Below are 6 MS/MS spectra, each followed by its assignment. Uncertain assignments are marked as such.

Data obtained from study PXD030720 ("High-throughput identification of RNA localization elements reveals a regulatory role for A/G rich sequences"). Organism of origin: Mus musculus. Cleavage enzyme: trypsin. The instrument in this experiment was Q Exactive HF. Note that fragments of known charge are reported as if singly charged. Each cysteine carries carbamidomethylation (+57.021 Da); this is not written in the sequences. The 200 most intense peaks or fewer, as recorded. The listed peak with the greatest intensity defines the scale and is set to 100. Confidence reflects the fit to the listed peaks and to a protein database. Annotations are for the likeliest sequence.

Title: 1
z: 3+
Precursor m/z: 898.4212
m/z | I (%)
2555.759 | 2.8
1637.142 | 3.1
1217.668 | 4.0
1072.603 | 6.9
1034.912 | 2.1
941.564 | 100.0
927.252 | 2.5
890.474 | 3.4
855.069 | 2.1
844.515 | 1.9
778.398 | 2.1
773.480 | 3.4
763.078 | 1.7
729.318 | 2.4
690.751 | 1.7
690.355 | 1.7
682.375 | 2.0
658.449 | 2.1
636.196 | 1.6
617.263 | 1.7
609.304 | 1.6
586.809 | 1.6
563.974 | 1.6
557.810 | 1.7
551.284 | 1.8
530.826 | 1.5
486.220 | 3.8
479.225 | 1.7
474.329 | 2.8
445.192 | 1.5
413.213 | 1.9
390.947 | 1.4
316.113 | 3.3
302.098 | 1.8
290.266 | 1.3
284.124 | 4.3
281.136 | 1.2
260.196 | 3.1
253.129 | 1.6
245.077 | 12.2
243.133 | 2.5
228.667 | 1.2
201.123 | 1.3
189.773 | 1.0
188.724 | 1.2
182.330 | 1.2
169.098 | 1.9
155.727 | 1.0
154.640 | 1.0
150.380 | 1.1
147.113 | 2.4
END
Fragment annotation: 147.11: y1 +K | 260.20: y2 +L | 474.33: y4 +TL | 658.45: y6 +IA | 773.48: y7 +D | 844.52: y8 +A | 941.56: y9 +P | 1072.60: y10 +M | 243.13: b2 +LE | 486.22: b4 +QD | 617.26: b5 +M | 228.67: y4-H2O 2+ | 169.10: PA internal | 201.12: TV internal | 245.08: DE internal | 284.12: PAD internal | 302.10: DEG internal | 316.11: DEA internal | 445.19: TVDE internal
Proposed sequence: LEQDMTTVDEADEGSMPADIATLLK (90%)
Modifications: none
Precursor error: -1.5 ppm
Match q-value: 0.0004
Protein: SWI/SNF-related matrix-associated actin-dependent regulator of chromatin subfamily A containing DEAD/H box 1 (Smarcad1, Q04692)

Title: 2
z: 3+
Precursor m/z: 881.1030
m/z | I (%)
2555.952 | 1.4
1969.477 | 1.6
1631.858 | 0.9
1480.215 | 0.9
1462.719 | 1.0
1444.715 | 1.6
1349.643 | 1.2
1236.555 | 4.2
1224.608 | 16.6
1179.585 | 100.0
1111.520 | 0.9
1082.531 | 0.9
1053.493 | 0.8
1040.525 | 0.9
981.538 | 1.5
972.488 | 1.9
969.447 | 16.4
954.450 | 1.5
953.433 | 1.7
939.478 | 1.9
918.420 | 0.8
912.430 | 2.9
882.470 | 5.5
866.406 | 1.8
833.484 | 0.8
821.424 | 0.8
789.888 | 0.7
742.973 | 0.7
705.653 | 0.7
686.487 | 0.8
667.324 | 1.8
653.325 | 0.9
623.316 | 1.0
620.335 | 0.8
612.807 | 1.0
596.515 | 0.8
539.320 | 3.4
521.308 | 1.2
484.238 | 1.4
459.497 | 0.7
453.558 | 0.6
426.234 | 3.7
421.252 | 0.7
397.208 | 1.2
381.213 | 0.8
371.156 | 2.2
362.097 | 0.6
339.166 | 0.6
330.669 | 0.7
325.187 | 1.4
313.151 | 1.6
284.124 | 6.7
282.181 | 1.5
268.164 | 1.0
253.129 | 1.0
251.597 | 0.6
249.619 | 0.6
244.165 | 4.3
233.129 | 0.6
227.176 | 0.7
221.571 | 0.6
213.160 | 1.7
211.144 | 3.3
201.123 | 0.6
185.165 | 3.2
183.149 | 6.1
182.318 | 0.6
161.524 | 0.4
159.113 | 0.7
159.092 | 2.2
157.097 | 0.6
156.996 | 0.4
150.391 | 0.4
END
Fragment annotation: 667.32: y7 | 912.43: y10 +GST | 969.45: y11 +G | 1082.53: y12 +L | 1179.59: y13 +P | 866.41: b7 | 953.43: b8 +S | 1236.56: b11 +PAD | 1349.64: b12 +L | 1462.72: b13 +I | 159.09: y3-H2O 2+ | 1444.72: b13-H2O | 183.15: IP-CO internal | 201.12: LS internal | 211.14: IP internal | 227.18: LI internal | 268.16: PLG internal | 284.12: PAD internal | 325.19: PLGG internal | 371.16: SPAD internal | 397.21: PADL internal | 426.23: QLSP internal
Proposed sequence: YSWTSQLSPADLIPLGGSTSASSSTK (90%)
Modifications: none
Precursor error: -1.8 ppm
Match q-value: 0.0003
Protein: DNA polymerase subunit gamma-1 (Polg, P54099)

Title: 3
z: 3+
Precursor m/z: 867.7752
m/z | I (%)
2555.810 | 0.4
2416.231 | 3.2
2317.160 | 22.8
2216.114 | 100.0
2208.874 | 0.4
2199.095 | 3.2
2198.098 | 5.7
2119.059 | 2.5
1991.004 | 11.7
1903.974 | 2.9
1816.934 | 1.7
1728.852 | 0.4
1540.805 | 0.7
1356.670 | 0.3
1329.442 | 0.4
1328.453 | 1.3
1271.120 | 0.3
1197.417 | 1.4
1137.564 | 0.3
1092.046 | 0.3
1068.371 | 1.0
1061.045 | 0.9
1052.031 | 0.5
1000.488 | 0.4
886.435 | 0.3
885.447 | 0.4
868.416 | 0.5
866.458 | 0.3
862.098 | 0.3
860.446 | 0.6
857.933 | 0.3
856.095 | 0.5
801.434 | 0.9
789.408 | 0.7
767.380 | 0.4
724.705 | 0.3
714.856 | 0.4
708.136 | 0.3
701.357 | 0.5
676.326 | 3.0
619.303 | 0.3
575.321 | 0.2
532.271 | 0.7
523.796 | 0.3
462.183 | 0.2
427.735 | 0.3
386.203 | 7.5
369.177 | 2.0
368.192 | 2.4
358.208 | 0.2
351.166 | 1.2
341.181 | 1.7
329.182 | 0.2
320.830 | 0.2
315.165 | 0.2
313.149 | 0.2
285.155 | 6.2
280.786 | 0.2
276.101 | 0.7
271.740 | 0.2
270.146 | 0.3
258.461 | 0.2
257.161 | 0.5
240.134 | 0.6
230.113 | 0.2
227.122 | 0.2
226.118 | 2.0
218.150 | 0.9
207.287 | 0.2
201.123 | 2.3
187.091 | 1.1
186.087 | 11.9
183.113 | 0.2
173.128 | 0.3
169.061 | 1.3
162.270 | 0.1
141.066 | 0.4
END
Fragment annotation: 218.15: y2 +AK | 532.27: y5 +GQE | 619.30: y6 +S | 676.33: y7 +G | 789.41: y8 +L | 860.45: y9 +A | 1816.93: y18 | 1903.97: y19 +S | 1991.00: y20 +S | 2119.06: y21 +Q | 2216.11: y22 +P | 2317.16: y23 +T | 2416.23: y24 +V | 186.09: b2 +AN | 285.16: b3 +V | 386.20: b4 +T | 201.12: y2-NH3 | 329.18: y3-H2O | 2198.10: y22-H2O | 169.06: b2-NH3 | 368.19: b4-H2O | 369.18: b4-NH3 | 257.16: a3 | 358.21: a4 | 862.10: precursor-NH3 3+ | 226.12: PQ internal | 313.15: PQS internal | 315.17: NVT internal | 187.09: b2 M+1 | 227.12: PQ internal M+1 | 2199.10: y22-H2O M+1
Proposed sequence: ANVTPQSSSELRPTTTAALGSGQEAK (90%)
Modifications: none
Precursor error: -0.2 ppm
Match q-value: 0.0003
Protein: 1-phosphatidylinositol 4,5-bisphosphate phosphodiesterase (Plcb4, Q91UZ1)

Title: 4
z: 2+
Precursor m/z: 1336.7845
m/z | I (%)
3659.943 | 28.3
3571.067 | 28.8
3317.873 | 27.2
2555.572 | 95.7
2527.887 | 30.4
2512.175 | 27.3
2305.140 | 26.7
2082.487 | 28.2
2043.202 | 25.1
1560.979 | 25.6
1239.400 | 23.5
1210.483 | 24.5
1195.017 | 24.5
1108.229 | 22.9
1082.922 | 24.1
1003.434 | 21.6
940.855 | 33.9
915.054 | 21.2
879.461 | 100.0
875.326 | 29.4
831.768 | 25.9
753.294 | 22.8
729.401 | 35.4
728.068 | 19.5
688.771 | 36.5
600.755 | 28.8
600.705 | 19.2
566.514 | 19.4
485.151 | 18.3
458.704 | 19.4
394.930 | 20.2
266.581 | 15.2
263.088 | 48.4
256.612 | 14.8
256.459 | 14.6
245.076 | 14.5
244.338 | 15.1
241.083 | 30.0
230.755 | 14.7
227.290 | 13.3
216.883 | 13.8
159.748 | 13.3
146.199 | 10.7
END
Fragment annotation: 241.08: b2 +(-17.03)-QE
Proposed sequence: (-17.03)-QETLRHSLPLGSYLLKPVQRILK (60%)

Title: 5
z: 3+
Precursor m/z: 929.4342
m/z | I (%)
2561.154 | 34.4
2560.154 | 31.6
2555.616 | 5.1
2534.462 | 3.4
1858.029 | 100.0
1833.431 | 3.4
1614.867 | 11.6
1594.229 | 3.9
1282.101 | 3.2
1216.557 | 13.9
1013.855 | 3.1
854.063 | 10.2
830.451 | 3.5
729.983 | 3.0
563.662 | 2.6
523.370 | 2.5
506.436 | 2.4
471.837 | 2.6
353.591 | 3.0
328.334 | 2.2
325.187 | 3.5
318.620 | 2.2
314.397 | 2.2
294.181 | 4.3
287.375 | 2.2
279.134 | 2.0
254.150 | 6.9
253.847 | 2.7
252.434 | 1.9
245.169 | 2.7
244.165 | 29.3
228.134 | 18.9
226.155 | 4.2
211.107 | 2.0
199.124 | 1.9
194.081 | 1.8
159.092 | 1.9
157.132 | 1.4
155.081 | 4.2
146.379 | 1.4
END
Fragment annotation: 294.18: y2 +FK | 830.45: y7 | 228.13: b2 +VQ | 325.19: b3 +P | 211.11: b2-NH3 | 159.09: Imm-W
Proposed sequence: VQPGVAMQEDLWDADWDAHQSLFK (60%)

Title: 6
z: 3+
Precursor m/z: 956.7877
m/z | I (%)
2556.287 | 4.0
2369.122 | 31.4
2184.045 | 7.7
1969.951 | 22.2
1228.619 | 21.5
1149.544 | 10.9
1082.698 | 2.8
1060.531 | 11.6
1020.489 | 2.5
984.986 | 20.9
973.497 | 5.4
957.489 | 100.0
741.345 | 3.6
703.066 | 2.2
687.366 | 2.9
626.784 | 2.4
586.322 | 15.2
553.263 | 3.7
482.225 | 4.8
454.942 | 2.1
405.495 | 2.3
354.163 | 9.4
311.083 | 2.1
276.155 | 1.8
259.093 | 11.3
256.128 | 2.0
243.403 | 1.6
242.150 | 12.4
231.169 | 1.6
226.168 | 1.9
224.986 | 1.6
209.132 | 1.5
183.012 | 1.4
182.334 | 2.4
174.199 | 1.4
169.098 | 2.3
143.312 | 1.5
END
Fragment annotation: 276.16: y2 +EK | 586.32: y6 | 687.37: y7 +T | 973.50: y11 | 1060.53: y12 +S | 1228.62: y14 +PA | 984.99: y21 2+ | 1020.49: y22 2+ +A | 2184.05: y24 +GS | 1149.54: y25 2+ +N | 2369.12: y26 +A | 259.09: b2 +EE | 354.16: b3-H2O | 482.23: b4-H2O | 553.26: b5-H2O | 169.10: AP internal | 242.15: LQ internal | 256.13: SAP internal
Proposed sequence: EELQANGSAPAADKEEPASGSAATPAAAEK (90%)
Modifications: none
Precursor error: -0.3 ppm
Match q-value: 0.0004
Protein: Myristoylated alanine-rich C-kinase substrate (Marcks, P26645)